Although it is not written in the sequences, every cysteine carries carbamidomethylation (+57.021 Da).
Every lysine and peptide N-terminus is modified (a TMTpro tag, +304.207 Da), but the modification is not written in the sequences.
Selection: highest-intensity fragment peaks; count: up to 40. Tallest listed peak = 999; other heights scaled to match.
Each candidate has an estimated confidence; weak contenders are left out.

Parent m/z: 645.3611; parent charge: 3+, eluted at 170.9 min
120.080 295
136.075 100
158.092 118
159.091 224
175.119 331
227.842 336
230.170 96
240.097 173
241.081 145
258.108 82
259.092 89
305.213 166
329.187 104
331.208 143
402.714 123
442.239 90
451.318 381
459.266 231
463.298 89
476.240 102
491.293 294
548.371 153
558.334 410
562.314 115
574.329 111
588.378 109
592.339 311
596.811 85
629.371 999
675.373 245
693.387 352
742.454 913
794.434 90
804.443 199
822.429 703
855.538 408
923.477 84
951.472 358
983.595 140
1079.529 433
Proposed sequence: WTTEEQLLAVQGVR, near certain
Mods: only the fixed ones
Elemental formula: C80[13C]7H141N21[15N]2O26
Calculated monoisotopic mass: 1933.0594 Da
Precursor error: +1.1 ppm
Matched intensity: 78%
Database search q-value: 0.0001
Protein match: REST corepressor 3 (RCOR3, Q9P2K3)
Protein positions: 290-303
Taxon: Homo sapiens
Residues whose order the peaks leave open: G12-V13
Fragment annotation: 158.092 = y1-NH3; 159.091 = immonium W; 175.119 = y1; 240.097 = internal EQ-H2O; 241.081 = internal EE-H2O; 258.108 = internal EQ; 259.092 = internal EE; 305.213 = tag ion; 331.208 = y3; 442.239 = y4-NH3; 459.266 = y4; 463.298 = a1; 491.293 = b1; 558.334 = y5; 574.329 = b2-H2O; 592.339 = b2; 629.371 = y6; 675.373 = b3-H2O; 693.387 = b3; 742.454 = y7; 794.434 = a4; 822.429 = b4; 855.538 = y8; 923.477 = a5; 951.472 = b5; 983.595 = y9; 1079.529 = b6

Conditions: Taxonomy: Homo sapiens. The sample: method: TMTpro 18-plex, Orbitrap HCD MS2. Digestion of the proteins employed trypsin. Frag. method: HCD.